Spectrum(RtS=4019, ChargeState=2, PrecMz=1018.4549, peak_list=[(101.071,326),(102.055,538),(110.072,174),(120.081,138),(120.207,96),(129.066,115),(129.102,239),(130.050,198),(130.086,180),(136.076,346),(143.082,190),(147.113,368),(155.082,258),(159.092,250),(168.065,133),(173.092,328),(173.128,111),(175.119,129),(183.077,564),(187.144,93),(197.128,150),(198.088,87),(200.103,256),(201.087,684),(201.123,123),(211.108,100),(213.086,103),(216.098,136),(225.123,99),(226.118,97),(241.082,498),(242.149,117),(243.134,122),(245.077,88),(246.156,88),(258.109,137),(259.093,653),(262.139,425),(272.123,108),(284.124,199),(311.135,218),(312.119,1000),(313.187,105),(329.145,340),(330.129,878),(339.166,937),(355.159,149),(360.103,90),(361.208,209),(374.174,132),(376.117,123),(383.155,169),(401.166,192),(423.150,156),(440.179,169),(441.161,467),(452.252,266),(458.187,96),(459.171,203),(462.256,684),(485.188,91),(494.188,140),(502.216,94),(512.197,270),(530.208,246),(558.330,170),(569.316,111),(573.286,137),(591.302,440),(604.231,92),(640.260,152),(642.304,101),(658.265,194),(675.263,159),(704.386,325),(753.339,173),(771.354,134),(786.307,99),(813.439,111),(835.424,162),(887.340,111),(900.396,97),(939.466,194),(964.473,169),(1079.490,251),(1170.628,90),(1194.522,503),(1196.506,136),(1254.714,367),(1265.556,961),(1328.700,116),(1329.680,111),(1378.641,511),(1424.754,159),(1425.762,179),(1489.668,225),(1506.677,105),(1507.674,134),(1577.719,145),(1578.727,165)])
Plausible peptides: {"EAEEAQLADDEMLETVDK": "99%"}
Calculated monoisotopic mass: 2034.8939 Da; Matched intensity: 66%; Cleavages seen: 16 of 17; Source protein: LD11307p (Dmel\CG8545, A1Z909); Organism: Drosophila melanogaster
Interpreted peaks: b3-18 (312.119), y11 (1265.556), b3 (330.129), b2 (201.087), y4 (462.256), internal EE (259.093), b2-18 (183.077), a1 (102.055), y12 (1378.641), y10 (1194.522), internal EE-18 (241.082), b4-18 (441.161), y5 (591.302), y2 (262.139), y1 (147.113), internal EAQ (329.145), a2 (173.092), imm Q (101.071), y6 (704.386), b5-18 (512.197), internal AQ (200.103), y9 (1079.490), b5 (530.208), y1-18 (129.102), y13-17 (1489.668), internal EAQ-18 (311.135), y3 (361.208), b4 (459.171), b6 (658.265), internal AEEA (401.166), y1-17 (130.086), b7-18 (753.339), y8 (964.473), y14 iso1 (1578.727), y7 (835.424), b6-18 (640.260), y14 (1577.719), y5-18 (573.286), b7 (771.354), internal EML (374.174), internal DEM (376.117), internal TV (201.123), internal LE (243.134), internal QL (242.149), internal TV-28 (173.128), internal AQL (313.187), internal LE-18 (225.123), internal EEAQ (458.187), a5 (502.216), internal DDE (360.103), internal DE (245.077)

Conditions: This one is from Drosophila melanogaster. Enzyme: trypsin. Mass spectrometer: Q Exactive. Fragmentation method: HCD.